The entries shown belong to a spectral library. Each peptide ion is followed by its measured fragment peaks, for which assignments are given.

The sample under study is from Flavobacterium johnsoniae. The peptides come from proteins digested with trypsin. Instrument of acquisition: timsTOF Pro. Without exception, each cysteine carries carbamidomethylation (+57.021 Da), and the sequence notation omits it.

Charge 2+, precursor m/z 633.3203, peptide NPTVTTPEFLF
279.172; 10 [y2] | 328.165; 4
340.198; 4 | 394.209; 11 [b4-H2O]
395.197; 7 [b4-NH3] | 406.714; 5
419.212; 4 | 448.509; 5
477.263; 4 | 480.248; 4
505.241; 4 | 513.266; 18 [b5]
518.038; 4 | 541.614; 4
560.290; 9 | 570.293; 4
578.291; 12 | 580.315; 4
585.282; 5 | 590.307; 5
596.296; 18 [b6-H2O] | 614.317; 30 [b6]
615.759; 6 | 652.345; 7 [y5]
673.303; 5 | 753.379; 9 [y6]
768.370; 5 | 787.368; 4
840.408; 56 [b8] | 951.465; 15
960.498; 6 | 963.476; 5
969.474; 10 [b9-H2O] | 971.467; 5
987.477; 100 [b9] | 999.532; 5
1001.538; 4 | 1033.535; 6
1082.518; 5 | 1100.575; 4 [b10]
Chance of being right: 98%